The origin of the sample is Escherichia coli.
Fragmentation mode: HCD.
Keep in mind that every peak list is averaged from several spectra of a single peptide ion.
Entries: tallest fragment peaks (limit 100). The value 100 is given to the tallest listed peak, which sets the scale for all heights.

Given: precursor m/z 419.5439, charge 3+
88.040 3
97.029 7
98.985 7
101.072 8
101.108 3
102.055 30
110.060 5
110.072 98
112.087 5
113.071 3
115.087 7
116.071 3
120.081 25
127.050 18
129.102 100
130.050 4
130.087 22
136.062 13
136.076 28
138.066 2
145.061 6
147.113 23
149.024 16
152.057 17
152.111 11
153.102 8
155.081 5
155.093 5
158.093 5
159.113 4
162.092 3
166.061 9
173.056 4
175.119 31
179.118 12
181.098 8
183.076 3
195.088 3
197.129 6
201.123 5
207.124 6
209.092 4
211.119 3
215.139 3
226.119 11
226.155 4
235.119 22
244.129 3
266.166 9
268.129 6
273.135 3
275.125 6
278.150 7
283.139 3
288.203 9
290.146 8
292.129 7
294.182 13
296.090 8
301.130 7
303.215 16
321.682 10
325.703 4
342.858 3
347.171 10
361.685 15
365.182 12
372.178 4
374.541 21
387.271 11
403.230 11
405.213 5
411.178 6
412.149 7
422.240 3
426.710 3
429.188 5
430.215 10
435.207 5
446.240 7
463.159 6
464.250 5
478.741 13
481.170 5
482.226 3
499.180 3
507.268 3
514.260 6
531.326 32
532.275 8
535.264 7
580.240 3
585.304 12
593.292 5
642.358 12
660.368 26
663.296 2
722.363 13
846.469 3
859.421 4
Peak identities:
- y1 +K, 147.113
- y2 +F, 294.182
- y3 +Q, 422.240
- y4 +Y, 585.304
- y5 +H, 722.363
- y5++, 361.685
- y6 +H, 859.421
- y6++, 430.215
- y7++ +P, 478.741
- b2 +GD, 173.056
- b5 +KPH, 535.264
- b8++ +HYQ, 482.226
- y1-H2O, 129.102
- y1-NH3, 130.087
- y3-NH3, 405.213
- b3-H2O, 283.139
- a2, 145.061
- a5, 507.268
- int. PHH, 372.178
- int. HYQ, 429.188
- int. PHHYQ, 663.296
- imm. D, 88.040
- imm. Q, 101.072
- imm. K, 101.108
- imm. H, 110.072
- imm. F, 120.081
- imm. Y, 136.076
Best candidate: GDKPHHYQFK (0.99)
Modified residues: none
Theoretical neutral mass: 1255.6098 Da
Intensity explained: 41%
Bond coverage: 8 of 9